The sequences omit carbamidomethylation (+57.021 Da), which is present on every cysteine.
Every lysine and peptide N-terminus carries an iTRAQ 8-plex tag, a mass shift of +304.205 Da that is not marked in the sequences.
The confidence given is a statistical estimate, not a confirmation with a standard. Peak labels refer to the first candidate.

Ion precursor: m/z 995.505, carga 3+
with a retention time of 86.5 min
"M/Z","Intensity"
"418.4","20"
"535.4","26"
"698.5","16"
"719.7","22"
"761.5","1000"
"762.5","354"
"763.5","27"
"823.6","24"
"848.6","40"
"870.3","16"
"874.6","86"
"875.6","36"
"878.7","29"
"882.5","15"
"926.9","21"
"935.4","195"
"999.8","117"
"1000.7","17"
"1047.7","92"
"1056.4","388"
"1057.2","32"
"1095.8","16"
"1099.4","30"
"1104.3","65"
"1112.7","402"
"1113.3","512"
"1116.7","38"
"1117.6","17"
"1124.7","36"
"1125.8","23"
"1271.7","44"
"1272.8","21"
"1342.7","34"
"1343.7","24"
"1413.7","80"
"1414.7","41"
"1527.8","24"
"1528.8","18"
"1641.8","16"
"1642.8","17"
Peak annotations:
418.4,b1
535.4,y4
719.7,b4
761.5,y6
762.5,y6 iso1
848.6,b5
874.6,y7
875.6,y7 iso1
878.7,b13 2+
935.4,b14 2+
999.8,b15 2+
1056.4,b16 2+
1112.7,b17 2+
1116.7,y9
1117.6,y9 iso1
1124.7,b7
1125.8,b7 iso1
1271.7,b8
1272.8,b8 iso1
1342.7,b9
1413.7,b10
1414.7,b10 iso1
1527.8,b11
1528.8,b11 iso1
1641.8,b12
Best hit: LTSLEEFM[Oxidation]AANNNLELIPESLCR
Certainty: almost certain
Modified residues: oxidation on M8 | Chemical formula: C121[13C]7H210N33[15N]O43S2 | Calculated mass: 2983.4938 Da | Protein: Protein flightless-1 homolog (Flii, Q5RKI5) | Protein positions: 316-338 | Precursor neutral mass: 2983.493 Da | Residues whose order the peaks leave open: T2-L4, E6-F7, P18-E19, S20-R23

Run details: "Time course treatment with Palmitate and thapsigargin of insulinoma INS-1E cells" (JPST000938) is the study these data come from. Derived from Rattus rattus. Sample details: material: INS-1E insulinoma cells; strain: INS-1E. Protein digestion was performed with trypsin. The instrument in this experiment was LTQ Orbitrap Velos; ions were fragmented by CID. Fragment tolerance: 0.5 m/z.